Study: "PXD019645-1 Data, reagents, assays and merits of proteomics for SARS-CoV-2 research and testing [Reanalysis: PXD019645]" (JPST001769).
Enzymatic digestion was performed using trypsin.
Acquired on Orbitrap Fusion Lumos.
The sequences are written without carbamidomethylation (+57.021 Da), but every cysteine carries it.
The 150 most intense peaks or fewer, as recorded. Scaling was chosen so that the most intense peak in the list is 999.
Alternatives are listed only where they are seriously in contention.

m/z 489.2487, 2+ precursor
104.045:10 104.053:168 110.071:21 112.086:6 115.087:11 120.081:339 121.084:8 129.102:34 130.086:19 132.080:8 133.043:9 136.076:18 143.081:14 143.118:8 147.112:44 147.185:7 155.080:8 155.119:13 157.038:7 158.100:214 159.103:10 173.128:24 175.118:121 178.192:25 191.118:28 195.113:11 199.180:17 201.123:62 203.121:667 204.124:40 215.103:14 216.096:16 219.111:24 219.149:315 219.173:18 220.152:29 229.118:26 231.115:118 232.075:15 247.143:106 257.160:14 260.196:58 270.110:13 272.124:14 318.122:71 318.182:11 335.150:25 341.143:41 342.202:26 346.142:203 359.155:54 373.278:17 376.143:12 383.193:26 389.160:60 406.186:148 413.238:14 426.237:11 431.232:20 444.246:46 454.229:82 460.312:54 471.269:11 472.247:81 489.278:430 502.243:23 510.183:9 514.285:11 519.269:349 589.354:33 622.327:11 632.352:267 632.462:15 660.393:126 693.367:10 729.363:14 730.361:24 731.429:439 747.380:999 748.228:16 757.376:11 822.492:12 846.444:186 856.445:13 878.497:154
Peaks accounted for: 175.118 -> y1 +R; 335.150 -> y2 +C; 406.186 -> y3 +A; 519.269 -> y4 +L; 632.352 -> y5 +I; 747.380 -> y6 +D; 846.444 -> y7 +V; 231.115 -> b2 +MV; 346.142 -> b3 +D; 318.122 -> y2-NH3; 389.160 -> y3-NH3; 502.243 -> y4-NH3; 729.363 -> y6-H2O; 203.121 -> a2; 201.123 -> DI-CO internal; 215.103 -> VD internal; 229.118 -> DI internal; 232.075 -> AC internal; 342.202 -> DIL internal; 413.238 -> DILA internal; 104.053 -> M immonium; 112.086 -> R-NH3 immonium; 133.043 -> C(cam) immonium; 204.124 -> a2 13C
Match: MVDILACR
Probability correct: 99%
Also possible: none close
Mods: only the fixed ones | Error: -0.6 ppm | Matched intensity: 52% | Bonds covered: 7 of 7 | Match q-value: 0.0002 | Measured neutral mass: 976.483 Da | Residues whose order the peaks leave open: none
Probably co-isolated: VFAAESIIK (2+), giving 147.112 -> y1; 247.143 -> b2; 260.196 -> y2; 318.182 -> b3; 373.278 -> y3; 460.312 -> y4; 589.354 -> y5; 660.393 -> y6; 731.429 -> y7; 878.497 -> y8